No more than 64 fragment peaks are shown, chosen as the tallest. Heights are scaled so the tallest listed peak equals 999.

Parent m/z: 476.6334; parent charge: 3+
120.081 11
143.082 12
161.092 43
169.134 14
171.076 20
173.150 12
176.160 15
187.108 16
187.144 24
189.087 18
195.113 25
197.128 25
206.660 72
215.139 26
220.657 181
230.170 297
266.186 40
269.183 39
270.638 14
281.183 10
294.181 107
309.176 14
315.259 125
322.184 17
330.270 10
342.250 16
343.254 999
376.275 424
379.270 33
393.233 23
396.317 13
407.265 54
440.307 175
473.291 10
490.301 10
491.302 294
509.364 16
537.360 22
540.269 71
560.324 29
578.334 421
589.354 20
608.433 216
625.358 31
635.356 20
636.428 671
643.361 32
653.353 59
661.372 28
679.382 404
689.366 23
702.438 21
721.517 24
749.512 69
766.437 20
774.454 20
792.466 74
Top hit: [+229.1629]-LPPVITSDK[+229.1629] (secure)
Mods: a TMT 6/10/11-plex tag on the N-terminus and a TMT 6/10/11-plex tag on K9 | Chemical formula: C60[13C]8H116N12[15N]2O18 | Theoretical neutral mass: 1426.8801 Da | Share of listed intensity explained: 84% | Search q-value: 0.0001 | Protein: Titin (sls, Q9I7U4) | Residues: 17276-17284 | Organism: Drosophila melanogaster | Measured neutral mass: 1426.878 Da | Stretches of unproven order: none
Fragment annotation:
- 376.275: y1
- 491.302: y2
- 578.334: y3
- 679.382: y4
- 792.466: y5
- 343.254: b1
- 440.307: b2
- 537.360: b3
- 636.428: b4
- 749.512: b5
- 473.291: y2-H2O
- 560.324: y3-H2O
- 661.372: y4-H2O
- 774.454: y5-H2O
- 315.259: a1
- 509.364: a3
- 608.433: a4
- 721.517: a5
- 161.092: int. TS-CO
- 169.134: int. PV-CO
- 171.076: int. TS-H2O
- 187.144: int. IT-CO
- 189.087: int. TS
- 195.113: int. PP
- 197.128: int. PV
- 215.139: int. IT
- 294.181: int. PPV
- 407.265: int. PPVI
- 230.170: cleaved tag

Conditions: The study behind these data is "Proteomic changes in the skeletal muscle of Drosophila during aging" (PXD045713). Sample species: Drosophila melanogaster. Proteolysis: trypsin. These are HCD spectra acquired on Orbitrap Fusion.